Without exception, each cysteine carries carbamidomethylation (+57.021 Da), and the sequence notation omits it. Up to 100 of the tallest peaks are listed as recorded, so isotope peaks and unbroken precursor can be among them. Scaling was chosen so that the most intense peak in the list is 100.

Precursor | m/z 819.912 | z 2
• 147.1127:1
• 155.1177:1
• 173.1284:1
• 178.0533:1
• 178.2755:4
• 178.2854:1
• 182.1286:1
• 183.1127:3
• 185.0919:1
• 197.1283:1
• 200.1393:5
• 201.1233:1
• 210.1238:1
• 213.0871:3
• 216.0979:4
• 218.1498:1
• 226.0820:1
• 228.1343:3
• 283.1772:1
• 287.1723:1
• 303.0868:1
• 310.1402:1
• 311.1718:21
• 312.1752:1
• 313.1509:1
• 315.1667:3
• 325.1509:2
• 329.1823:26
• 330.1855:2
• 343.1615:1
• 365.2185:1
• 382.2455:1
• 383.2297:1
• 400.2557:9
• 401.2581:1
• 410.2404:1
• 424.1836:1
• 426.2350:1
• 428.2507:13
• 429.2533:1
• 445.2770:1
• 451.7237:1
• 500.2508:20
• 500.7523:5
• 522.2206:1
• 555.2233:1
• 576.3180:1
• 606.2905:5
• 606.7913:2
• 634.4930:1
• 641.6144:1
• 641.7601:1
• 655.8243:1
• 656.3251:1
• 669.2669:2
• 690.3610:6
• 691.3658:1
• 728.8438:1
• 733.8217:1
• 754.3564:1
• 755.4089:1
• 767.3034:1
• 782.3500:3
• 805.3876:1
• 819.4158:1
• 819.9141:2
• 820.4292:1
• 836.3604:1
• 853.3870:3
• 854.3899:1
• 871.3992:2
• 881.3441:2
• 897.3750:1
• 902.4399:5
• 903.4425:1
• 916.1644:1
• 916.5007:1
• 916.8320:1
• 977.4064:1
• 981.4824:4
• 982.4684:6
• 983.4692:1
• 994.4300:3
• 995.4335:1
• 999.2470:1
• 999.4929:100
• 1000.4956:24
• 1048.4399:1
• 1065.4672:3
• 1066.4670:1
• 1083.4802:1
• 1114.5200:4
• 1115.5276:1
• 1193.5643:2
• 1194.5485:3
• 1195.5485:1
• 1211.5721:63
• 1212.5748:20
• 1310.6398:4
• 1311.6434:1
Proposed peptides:
- LSQVPDPPDNMNLAK	confident
Formula: C70H115N19O24S
Theoretical neutral mass: 1637.8083 Da
Share of listed intensity explained: 88%
Cleavages seen: 12 of 14
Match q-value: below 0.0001
Annotated peaks: 147.11 -> y1; 173.13 -> a2; 183.11 -> b2-H2O; 185.09 -> int. PD-CO; 197.13 -> int. VP; 200.14 -> y2-H2O; 201.12 -> b2; 213.09 -> int. PD; 216.10 -> int. SQ; 218.15 -> y2; 228.13 -> int. QV; 310.14 -> int. PDP; 311.17 -> b3-H2O; 312.18 -> b3-H2O isotope; 315.17 -> int. SQV; 329.18 -> b3; 330.19 -> b3 isotope; 400.26 -> a4; 401.26 -> a4 isotope; 410.24 -> b4-H2O; 424.18 -> int. PPDN; 428.25 -> b4; 429.25 -> b4 isotope; 445.28 -> y4; 451.72 -> y8 2+; 500.25 -> y9 2+; 500.75 -> y9 2+ isotope; 522.22 -> int. PDPPD; 555.22 -> int. PPDNM; 576.32 -> y5; 606.29 -> y11 2+; 606.79 -> y11 2+ isotope; 655.82 -> y12 2+; 656.33 -> y12 2+ isotope; 669.27 -> int. PPDNMN; 690.36 -> y6; 691.37 -> y6 isotope; 805.39 -> y7; 819.91 -> parent 2+; 902.44 -> y8; 903.44 -> y8 isotope; 981.48 -> y9-H2O; 982.47 -> y9-NH3; 983.47 -> y9-NH3 isotope; 999.49 -> y9; 1000.50 -> y9 isotope; 1114.52 -> y10; 1115.53 -> y10 isotope; 1193.56 -> y11-H2O; 1194.55 -> b11; 1195.55 -> b11 isotope; 1211.57 -> y11; 1212.57 -> y11 isotope; 1310.64 -> y12; 1311.64 -> y12 isotope

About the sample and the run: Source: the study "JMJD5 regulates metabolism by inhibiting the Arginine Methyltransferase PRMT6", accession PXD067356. Species in the dataset: Homo sapiens and Mus musculus. Recorded for this sample: genotype: JMJD5 catalytically dead mutant. Digest: trypsin. Mass spectrometer: Orbitrap Fusion Lumos. Fragmentation method: HCD.